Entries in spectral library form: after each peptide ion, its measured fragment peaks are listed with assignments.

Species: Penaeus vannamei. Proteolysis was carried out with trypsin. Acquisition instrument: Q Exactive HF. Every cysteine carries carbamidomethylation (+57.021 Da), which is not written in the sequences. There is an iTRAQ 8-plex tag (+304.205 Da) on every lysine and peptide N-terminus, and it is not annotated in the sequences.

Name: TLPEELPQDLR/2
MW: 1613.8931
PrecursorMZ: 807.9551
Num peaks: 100
110.071 11
136.076 9
139.086 7
141.093 16
143.101 6
143.110 3
145.099 12
145.110 4
147.110 14
149.116 7
157.097 4
159.077 7
159.092 5
159.104 5
160.088 4
161.111 4
163.111 6
171.076 11
173.092 4
175.119 16 y1
183.149 5
184.109 4
188.105 3
201.182 21
203.183 10
205.190 5
211.144 4
212.102 8
219.193 16
221.194 7
223.201 6
227.139 3
230.114 5
242.113 13
253.078 7
272.175 3
287.135 5
288.203 48 y2
290.149 24
304.221 3
305.207 16
318.144 9
323.217 4
334.170 8
362.229 11
370.172 6
376.284 5
388.247 16
401.182 19
404.274 25
406.257 16 b1
419.192 11
420.233 4
451.315 12
458.200 5
463.276 5
476.216 3
484.723 5
491.349 5 a2
501.333 5 b2-H2O
519.342 14 b2
541.239 4
549.264 3
559.250 15
603.338 5
608.781 4
610.314 7
628.351 6 y5
667.333 20
669.807 5
687.302 4
700.331 5
705.320 11
706.387 8
734.376 19
741.428 5 y6
770.379 20
797.379 5
798.374 100
798.944 4 prec-H2O 2+
870.464 4 y7
874.480 5 b5
904.443 4
931.518 3
968.438 17
987.573 4 b6
1023.527 4
1051.517 6
1087.519 5
1096.562 24 y9
1115.511 18
1209.641 7 y10
1210.448 5
1210.675 3
1211.443 13
1216.562 4
1310.719 17
1327.705 3 b9
1396.715 3
1472.799 3
Estimated confidence: 99%